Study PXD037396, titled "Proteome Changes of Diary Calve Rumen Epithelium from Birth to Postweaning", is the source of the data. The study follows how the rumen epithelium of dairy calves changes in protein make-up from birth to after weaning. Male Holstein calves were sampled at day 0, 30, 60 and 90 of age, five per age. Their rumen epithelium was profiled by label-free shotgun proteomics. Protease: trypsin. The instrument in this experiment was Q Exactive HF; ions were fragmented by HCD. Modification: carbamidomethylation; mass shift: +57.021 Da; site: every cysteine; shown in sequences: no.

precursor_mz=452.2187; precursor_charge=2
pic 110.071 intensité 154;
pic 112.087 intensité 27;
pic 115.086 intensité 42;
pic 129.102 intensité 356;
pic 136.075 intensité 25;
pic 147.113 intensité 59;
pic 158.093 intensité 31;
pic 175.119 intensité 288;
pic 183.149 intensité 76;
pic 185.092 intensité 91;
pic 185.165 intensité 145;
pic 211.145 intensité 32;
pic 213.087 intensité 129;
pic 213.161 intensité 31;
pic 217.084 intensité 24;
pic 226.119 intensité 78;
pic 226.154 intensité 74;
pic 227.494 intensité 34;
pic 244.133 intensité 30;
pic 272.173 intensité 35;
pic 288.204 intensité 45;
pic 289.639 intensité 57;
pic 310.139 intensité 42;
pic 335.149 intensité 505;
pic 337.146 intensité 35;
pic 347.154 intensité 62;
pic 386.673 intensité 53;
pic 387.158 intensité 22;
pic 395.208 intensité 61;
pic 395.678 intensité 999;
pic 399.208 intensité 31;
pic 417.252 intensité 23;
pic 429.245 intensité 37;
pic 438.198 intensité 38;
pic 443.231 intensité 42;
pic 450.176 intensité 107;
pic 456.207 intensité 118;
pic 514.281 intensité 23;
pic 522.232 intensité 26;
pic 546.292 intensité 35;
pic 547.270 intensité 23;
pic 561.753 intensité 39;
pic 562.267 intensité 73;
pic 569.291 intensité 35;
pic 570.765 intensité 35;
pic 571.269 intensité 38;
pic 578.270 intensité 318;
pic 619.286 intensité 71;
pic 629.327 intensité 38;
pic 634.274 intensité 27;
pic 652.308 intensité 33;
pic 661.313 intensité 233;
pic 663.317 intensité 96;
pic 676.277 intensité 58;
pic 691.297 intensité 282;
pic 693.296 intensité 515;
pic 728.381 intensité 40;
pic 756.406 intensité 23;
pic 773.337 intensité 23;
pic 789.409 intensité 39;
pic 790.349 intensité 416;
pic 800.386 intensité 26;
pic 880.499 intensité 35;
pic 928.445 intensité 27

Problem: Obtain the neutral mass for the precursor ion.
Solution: 902.423 Da, the result of (m/z minus 1.00728) times 2.

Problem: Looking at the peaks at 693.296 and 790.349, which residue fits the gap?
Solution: The gap equals 97.053 and corresponds to proline (P), which has a residue mass of 97.053.

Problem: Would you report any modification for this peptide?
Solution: Negative.

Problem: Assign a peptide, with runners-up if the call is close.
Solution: LPDKDCR
Est. probability: 0.99
Runners-up: -

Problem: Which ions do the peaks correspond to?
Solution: y6^2 = 395.678 | y5 = 693.296 | y2 = 335.149 | y6 = 790.349 | y4 = 578.270 | y1 = 175.119 | int(PD) = 213.087 | int(PDKD) = 456.207 | y3 = 450.176 | int(PD-28) = 185.092 | a2 = 183.149 | y5^2 = 347.154 | y5-17 = 676.277 | y4^2 = 289.639 | y6-18^2 = 386.673 | b5 = 569.291 | b2 = 211.145 | y1-17 = 158.093 | imm(R-17) = 112.087